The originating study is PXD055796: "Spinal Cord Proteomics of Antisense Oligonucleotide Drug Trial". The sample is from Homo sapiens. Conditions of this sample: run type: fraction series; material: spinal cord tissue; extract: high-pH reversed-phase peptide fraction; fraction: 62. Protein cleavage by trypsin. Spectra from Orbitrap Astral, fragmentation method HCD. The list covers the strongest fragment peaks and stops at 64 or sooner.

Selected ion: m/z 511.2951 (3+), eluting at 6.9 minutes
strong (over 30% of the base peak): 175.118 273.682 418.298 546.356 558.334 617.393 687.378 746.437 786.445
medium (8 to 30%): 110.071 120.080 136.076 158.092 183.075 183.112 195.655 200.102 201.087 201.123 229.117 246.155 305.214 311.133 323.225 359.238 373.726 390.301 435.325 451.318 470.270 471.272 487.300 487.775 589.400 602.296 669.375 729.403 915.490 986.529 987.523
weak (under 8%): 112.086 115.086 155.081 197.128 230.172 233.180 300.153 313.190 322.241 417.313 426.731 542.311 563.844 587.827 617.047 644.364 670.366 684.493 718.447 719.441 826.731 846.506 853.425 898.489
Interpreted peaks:
418.298 → b1
617.393 → b3
687.378 → y6
746.437 → b4
546.356 → b2
558.334 → y5
175.118 → y1
786.445 → y7
390.301 → a1
229.117 → EV internal
201.087 → AE internal
246.155 → y2
487.300 → y4
359.238 → y3
305.214 → tag ion
200.102 → QA internal
915.490 → y8
589.400 → a3
201.123 → EV-CO internal
470.270 → y4-NH3
669.375 → y6-H2O
158.092 → y1-NH3
729.403 → b4-NH3
183.075 → AE-H2O internal
986.529 → y9
112.086 → immonium R-NH3
300.153 → AEV internal
Shortlist:
  (tmtpro)-IQAEVEAQLAR - 99%
Elemental formula: C60[13C]7H115N17[15N]2O21
Matched intensity: 68%
Bonds covered: 10 of 10
Source protein: Unconventional myosin-VI (MYO6, Q9UM54)
Residues whose order the peaks leave open: none